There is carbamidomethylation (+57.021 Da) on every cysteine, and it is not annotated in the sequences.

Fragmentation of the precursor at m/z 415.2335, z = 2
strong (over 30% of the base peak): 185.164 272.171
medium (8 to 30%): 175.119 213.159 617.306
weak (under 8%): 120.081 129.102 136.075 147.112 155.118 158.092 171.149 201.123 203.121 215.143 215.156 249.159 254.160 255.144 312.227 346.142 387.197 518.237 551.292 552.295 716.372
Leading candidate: LVVMDPR (55%); or IVVMDPR (40%)
I/L variants: identical fragment masses.
Peak labels (top candidate):
m/z 158.092: y1-NH3
m/z 175.119: y1
m/z 185.164: a2
m/z 213.159: b2
m/z 254.160: y2-H2O
m/z 255.144: y2-NH3
m/z 272.171: y2
m/z 312.227: b3
m/z 346.142: VMD internal
m/z 387.197: y3
m/z 518.237: y4
m/z 617.306: y5
m/z 716.372: y6

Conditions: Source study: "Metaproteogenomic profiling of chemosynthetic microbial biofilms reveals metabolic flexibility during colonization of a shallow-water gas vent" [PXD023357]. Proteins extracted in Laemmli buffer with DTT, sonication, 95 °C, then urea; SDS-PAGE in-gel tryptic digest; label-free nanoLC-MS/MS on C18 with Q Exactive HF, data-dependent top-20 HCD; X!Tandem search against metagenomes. Experimental condition: organism: microbial mat metagenome (Epsilon- and Gammaproteobacteria); material: filamentous microbial biofilm; setting: shallow-water marine gas vent, about 3 m depth; extract: total protein, Laemmli buffer and urea, in-gel trypsin digest; method: label-free nanoLC-MS/MS, C18, Q Exactive HF, data-dependent acquisition. The peptides result from digestion with trypsin.